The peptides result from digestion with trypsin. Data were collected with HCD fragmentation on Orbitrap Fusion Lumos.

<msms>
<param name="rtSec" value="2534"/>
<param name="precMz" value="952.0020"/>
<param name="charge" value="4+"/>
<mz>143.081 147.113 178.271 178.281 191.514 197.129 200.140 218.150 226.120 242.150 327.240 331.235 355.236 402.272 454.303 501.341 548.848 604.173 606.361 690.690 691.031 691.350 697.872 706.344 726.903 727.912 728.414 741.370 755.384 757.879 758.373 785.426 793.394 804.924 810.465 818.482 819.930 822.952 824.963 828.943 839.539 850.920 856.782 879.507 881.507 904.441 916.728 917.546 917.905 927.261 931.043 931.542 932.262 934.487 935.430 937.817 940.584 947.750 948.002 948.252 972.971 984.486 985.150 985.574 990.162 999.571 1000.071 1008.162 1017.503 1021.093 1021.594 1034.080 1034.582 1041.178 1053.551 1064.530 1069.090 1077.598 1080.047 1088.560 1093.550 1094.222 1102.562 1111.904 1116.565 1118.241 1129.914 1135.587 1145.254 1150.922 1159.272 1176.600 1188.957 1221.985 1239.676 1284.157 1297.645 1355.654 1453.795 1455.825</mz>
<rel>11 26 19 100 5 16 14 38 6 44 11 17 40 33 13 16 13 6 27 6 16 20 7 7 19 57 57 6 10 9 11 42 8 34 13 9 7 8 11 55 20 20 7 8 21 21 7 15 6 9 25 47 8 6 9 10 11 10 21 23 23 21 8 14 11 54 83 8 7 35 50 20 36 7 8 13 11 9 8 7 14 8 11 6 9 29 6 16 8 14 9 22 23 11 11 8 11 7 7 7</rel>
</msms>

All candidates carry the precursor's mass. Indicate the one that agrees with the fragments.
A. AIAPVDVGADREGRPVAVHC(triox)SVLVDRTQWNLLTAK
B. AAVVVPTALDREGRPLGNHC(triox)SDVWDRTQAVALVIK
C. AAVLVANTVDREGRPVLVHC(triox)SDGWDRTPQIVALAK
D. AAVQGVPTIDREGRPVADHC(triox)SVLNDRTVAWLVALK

AAVLVANTVDREGRPVLVHC(triox)SDGWDRTPQIVALAK, listed as C. How many b and y ions match? 3 for A, 5 for B, 28 for C and 7 for D.

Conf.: strong
Assignments:
* 143.081 = b2
* 147.113 = y1
* 200.140 = y2-H2O
* 218.150 = y2
* 242.150 = b3
* 327.240 = a4
* 331.235 = y3
* 355.236 = b4
* 402.272 = y4
* 454.303 = b5
* 501.341 = y5
* 548.848 = y10^2
* 606.361 = y11^2
* 726.903 = b14^2
* 727.912 = y13^2
* 728.414 = y13^2 13C
* 785.426 = y14^2
* 819.930 = y15-H2O^2
* 824.963 = b16^2
* 828.943 = y15^2
* 839.539 = y8
* 881.507 = b17^2
* 904.441 = y16^2
* 931.043 = b18^2
* 931.542 = b18^2 13C
* 940.584 = y9
* 947.750 = precursor-NH3^4
* 948.002 = precursor-NH3^4 13C
* 948.252 = precursor-NH3^4 13C2
* 972.971 = y17^2
* 999.571 = b19^2
* 1000.071 = b19^2 13C
* 1064.530 = b29^3
* 1094.222 = y29^3
* 1150.922 = y31^3
* 1239.676 = b12
* 1297.645 = b24^2